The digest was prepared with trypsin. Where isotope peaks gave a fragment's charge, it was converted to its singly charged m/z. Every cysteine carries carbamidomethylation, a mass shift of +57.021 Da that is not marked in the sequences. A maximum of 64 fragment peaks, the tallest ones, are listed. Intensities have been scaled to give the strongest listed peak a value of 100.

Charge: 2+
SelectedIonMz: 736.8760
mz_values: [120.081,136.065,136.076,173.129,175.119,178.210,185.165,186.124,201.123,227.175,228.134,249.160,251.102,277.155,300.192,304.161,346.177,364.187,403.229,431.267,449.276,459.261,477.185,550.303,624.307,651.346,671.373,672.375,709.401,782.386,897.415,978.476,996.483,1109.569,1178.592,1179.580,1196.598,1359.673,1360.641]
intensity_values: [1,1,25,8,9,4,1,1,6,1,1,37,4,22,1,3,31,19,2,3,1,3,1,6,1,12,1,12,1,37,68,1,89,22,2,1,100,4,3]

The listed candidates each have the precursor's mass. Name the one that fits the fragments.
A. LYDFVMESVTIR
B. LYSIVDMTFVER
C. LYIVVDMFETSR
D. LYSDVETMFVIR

Candidate B, LYSIVDMTFVER. A count of matched b and y ions gives 4 for A, 13 for B, 4 for C and 6 for D.

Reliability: secure, 99%
Assigned peaks: imm F at 120.081; imm Y at 136.076; int SI-CO at 173.129; y1 at 175.119; int SI at 201.123; a2 at 249.160; int YS at 251.102; b2 at 277.155; int SIV at 300.192; y2 at 304.161; b3-H2O at 346.177; b3 at 364.187; y3 at 403.229; b4-H2O at 459.261; y4 at 550.303; y5 at 651.346; y6 at 782.386; y7 at 897.415; y8-H2O at 978.476; y8 at 996.483; y9 at 1109.569; y10-H2O at 1178.592; y10-NH3 at 1179.580; y10 at 1196.598; y11 at 1359.673